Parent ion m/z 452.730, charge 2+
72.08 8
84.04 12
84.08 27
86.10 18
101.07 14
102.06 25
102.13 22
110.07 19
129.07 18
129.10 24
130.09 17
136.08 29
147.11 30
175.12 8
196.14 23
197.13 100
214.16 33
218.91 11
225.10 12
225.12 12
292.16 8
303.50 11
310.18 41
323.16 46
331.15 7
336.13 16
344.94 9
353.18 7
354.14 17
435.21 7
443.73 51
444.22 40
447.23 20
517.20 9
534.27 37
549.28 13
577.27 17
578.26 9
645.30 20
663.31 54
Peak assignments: 663.31 is y5, 443.73 is p-18^2, 323.16 is y5-18^2, 310.18 is y2, 444.22 is p-17^2, 534.27 is y4, 214.16 is a2, 147.11 is y1, 136.08 is Imm-Y, 84.08 is Imm-K-17, 102.06 is Imm-E, 129.10 is y1-18, 447.23 is y3, 645.30 is y5-18, 110.07 is Imm-H, 86.10 is Imm-L/I, 577.27 is b5-18, 130.09 is y1-17, 354.14 is int. ESH, 336.13 is int. ESH-18, 101.07 is a1, 225.12 is b2-17, 225.10 is int. SH, 84.04 is Imm-E-18, 517.20 is int. ESHY, 578.26 is b5-17, 292.16 is y2-18, 353.18 is b3-18
Candidates:
1. QIESHYK | secure
Modifications: none
Elemental formula: C40H61N11O13
Backbone bonds with an ion: 5 of 6
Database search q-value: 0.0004
Neutral mass: 903.445 Da

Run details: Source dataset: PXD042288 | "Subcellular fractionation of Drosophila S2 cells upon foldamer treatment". Species sampled: Drosophila melanogaster. Cells were separated with a subcellular protein fractionation kit with an adapted MNase step, then digested by iST with SP3. Peptides were run on nanoLC C18 with a 50-min gradient and DDA on a Q Exactive HF or Orbitrap Exploris 480. Sample conditions: material: cultured cells; medium: Schneider's Drosophila medium; time: 48 h. Digested with trypsin. Which instrument and fragmentation? Q Exactive HF and HCD.